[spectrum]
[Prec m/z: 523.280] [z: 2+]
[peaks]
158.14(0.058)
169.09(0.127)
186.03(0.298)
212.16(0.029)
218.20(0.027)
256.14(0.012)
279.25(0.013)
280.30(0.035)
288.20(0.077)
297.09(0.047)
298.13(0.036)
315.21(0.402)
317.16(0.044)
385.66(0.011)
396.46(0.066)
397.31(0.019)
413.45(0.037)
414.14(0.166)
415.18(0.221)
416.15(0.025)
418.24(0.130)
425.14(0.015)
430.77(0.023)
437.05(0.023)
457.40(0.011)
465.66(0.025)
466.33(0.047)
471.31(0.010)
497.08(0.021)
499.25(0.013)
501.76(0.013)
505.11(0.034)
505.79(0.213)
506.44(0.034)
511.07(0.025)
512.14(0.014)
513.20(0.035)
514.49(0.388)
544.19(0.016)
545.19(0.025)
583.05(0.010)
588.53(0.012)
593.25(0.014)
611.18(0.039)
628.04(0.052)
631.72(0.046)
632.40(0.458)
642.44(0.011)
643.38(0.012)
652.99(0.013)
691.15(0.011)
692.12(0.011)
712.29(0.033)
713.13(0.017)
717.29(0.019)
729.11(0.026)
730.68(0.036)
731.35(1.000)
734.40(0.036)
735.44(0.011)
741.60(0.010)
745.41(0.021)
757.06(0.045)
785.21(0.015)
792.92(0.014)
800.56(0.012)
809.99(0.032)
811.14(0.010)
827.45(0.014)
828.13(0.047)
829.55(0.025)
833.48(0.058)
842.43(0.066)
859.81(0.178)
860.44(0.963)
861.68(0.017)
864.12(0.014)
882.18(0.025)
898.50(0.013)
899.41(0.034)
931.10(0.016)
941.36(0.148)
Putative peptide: NAEVDVTVAK
Reliability: high, 99%
Alternative assignments: none found
Mods: none
Chemical formula: C44H76N12O17
Share of listed intensity explained: 67%
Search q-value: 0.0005
Taxon: Oryza sativa
Neutral mass: 1044.545 Da
Residues the ladder does not order: D5-V6
Peak assignments: {"b2-NH3": 169.09, "b2": 186.03, "y2": 218.20, "b3-H2O": 297.09, "b3": 315.21, "y3": 317.16, "b4": 414.14, "y4": 418.24, "y8²⁺": 430.77, "y9²⁺": 466.33, "b5-H2O": 511.07, "precursor-H2O²⁺": 514.49, "b6-NH3": 611.18, "y6": 632.40, "b7-NH3": 712.29, "b7-NH3 M+1": 713.13, "y7": 731.35, "y8-H2O": 842.43, "y8": 860.44, "b9": 899.41}

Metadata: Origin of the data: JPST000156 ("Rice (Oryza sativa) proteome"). The sample was obtained from Oryza sativa. The protease here was trypsin. Instrument = LTQ Orbitrap. Fragments were measured at unit resolution, so match them within 0.5 m/z.